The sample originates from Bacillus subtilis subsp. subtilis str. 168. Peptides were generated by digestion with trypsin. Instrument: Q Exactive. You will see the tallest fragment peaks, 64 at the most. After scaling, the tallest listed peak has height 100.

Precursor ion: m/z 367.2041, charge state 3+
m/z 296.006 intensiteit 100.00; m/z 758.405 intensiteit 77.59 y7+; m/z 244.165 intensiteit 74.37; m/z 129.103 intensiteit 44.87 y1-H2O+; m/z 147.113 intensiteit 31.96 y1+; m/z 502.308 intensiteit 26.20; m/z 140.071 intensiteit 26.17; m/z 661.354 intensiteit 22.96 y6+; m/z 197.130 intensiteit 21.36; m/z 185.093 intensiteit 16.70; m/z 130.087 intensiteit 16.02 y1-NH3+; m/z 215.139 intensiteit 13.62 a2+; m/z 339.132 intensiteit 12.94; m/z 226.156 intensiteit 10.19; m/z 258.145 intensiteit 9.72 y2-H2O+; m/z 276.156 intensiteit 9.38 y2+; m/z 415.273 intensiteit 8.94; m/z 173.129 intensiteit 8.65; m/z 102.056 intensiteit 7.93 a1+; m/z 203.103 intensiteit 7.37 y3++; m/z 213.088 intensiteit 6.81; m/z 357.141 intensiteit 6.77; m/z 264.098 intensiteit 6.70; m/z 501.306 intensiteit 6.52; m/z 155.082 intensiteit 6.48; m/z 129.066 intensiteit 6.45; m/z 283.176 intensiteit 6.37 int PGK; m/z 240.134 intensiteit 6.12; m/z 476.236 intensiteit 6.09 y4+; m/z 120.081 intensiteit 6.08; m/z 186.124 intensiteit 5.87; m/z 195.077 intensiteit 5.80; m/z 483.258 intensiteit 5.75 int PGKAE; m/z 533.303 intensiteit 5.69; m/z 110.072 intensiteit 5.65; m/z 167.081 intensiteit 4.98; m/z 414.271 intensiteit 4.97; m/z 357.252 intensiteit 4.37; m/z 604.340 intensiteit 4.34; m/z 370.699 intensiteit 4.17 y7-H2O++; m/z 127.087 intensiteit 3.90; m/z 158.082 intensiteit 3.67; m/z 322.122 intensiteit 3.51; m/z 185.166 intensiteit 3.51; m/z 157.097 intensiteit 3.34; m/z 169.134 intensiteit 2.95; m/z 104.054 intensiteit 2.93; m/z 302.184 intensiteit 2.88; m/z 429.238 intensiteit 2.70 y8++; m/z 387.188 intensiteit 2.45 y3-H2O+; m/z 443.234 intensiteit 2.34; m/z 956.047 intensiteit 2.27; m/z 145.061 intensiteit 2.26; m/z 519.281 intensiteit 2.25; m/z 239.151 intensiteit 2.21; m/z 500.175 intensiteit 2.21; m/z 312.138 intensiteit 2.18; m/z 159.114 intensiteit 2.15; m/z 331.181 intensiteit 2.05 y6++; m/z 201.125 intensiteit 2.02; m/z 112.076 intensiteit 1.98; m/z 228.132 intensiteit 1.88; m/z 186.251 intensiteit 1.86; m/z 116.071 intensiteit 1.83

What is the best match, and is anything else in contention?
EIVPGKAEEK
Posterior probability: 99%
Alternative assignments: none close

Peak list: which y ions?
y1, y2, y3, y4, y6, y7 and y8.

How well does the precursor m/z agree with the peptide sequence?
Calculated m/z: 367.2046; error: -1.5 ppm.

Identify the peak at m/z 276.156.
m/z: 276.156 | Ion: y2+ | Description: the last 2 residues (EK), charge 1+